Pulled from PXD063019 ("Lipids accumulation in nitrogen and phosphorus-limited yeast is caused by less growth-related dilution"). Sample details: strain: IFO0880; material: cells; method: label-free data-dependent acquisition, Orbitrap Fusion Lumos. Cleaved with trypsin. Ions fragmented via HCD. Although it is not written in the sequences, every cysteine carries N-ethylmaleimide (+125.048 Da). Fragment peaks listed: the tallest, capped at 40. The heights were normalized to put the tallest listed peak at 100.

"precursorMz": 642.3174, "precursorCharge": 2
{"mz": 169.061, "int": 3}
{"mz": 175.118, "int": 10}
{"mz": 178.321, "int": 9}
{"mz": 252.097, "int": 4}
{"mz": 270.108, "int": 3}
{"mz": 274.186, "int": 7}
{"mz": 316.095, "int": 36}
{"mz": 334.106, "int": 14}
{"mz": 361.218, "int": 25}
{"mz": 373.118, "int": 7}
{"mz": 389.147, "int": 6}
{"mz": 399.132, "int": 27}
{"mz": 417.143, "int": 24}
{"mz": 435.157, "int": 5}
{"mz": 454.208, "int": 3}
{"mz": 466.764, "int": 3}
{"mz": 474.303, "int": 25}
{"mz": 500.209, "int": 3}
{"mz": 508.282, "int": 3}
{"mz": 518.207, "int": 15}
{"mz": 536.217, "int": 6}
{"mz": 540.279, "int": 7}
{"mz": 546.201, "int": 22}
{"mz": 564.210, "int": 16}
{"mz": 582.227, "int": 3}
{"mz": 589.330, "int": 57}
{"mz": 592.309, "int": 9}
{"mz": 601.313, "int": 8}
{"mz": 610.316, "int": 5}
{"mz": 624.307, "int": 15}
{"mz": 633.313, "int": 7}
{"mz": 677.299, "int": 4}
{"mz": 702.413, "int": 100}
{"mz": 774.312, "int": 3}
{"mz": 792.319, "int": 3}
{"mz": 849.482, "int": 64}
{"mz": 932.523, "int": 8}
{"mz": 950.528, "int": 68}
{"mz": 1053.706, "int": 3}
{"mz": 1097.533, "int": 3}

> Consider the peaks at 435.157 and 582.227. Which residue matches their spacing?
The peaks are 147.070 apart, matching phenylalanine (F) with residue mass 147.068.

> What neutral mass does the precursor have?
By the relation M = (m/z − 1.00728) × 2, M is 1282.620 Da.

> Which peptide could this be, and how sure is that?
EGM[Oxidation]TFLDLSVR (confident, 99%)

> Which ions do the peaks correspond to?
169.061 is b2-18 | 175.118 is y1 | 270.108 is b3-64 | 274.186 is y2 | 316.095 is b3-18 | 334.106 is b3 | 361.218 is y3 | 417.143 is b4-18 | 435.157 is b4 | 466.764 is y8-18^2 | 474.303 is y4 | 540.279 is y9-18^2 | 564.210 is b5-18 | 582.227 is b5 | 589.330 is y5 | 610.316 is parent-64^2 | 633.313 is parent-18^2 | 677.299 is b6-18 | 702.413 is y6 | 792.319 is b7-18 | 849.482 is y7 | 932.523 is y8-18 | 950.528 is y8

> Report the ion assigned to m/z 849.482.
The peak at m/z 849.482 comes from y7, that is, the last 7 residues (FLDLSVR), charge 1+.

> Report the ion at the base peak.
Assignment for m/z 702.413: y6, i.e. the last 6 residues (LDLSVR), charge 1+.